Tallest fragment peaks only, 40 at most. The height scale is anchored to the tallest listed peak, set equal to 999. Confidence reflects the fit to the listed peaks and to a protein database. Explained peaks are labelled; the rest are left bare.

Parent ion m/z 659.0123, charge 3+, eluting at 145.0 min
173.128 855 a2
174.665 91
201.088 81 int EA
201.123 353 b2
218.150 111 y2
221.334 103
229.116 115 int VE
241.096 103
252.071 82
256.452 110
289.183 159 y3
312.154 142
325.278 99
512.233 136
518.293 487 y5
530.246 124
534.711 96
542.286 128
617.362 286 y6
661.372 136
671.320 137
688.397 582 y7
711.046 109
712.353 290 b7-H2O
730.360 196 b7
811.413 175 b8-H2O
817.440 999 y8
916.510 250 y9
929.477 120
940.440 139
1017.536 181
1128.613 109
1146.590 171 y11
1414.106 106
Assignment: TVSEAELVETVEAVTQAAK - very strong, 99%
Calculated mass: 1974.0157 Da; Mass error: -0.3 ppm; Share of listed intensity explained: 69%; Backbone bonds with an ion: 10 of 18; Observed mass: 1974.015 Da; Residues whose order the peaks leave open: T1-V2, S3-L7, E9-T10, T15-Q16, A18-K19

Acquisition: Sample conditions: material: cell lysate; treatment: vehicle (DMSO); time: 4 h. Peptides were generated by digestion with trypsin. Spectra from Orbitrap Fusion.